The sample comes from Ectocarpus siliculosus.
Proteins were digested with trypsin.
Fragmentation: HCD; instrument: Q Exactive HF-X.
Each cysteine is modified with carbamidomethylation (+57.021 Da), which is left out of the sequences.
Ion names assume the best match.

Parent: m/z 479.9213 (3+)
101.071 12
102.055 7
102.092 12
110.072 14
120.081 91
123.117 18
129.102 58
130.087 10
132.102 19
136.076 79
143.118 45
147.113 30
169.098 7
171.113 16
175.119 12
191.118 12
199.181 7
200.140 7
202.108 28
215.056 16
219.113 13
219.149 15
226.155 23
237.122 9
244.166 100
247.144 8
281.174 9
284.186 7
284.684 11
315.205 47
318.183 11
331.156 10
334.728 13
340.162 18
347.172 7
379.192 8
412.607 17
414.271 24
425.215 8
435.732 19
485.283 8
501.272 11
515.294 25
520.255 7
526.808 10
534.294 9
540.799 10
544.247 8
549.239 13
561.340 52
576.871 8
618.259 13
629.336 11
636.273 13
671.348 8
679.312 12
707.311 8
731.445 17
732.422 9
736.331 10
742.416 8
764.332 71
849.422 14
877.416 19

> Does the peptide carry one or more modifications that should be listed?
No, none.

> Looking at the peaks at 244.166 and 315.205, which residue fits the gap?
The gap amounts to 71.039; the matching residue is alanine (A) at residue mass 71.037.

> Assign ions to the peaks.
y(1) at 147.11; y(2) at 244.17; y(3) at 315.21; y(4) at 414.27; y(5) at 561.34; y(5)++ at 281.17; y(7) at 731.45; b(5) at 549.24; b(6) at 636.27; b(7) at 707.31; b(8) at 764.33; b(9) at 877.42; y(1)-H2O at 129.10; y(1)-NH3 at 130.09; y(2)-H2O at 226.16; y(13)-NH3++ at 629.34; b(6)-H2O at 618.26; a(7) at 679.31; a(9) at 849.42; int. GL-CO at 143.12; int. AP at 169.10; int. GL at 171.11; int. FV-CO at 219.15; int. FV at 247.14; int. GLF at 318.18; F immonium at 120.08; Y immonium at 136.08

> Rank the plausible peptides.
YGRGDSAGLFVAPK (99%)

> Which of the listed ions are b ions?
b5, b6, b7, b8 and b9.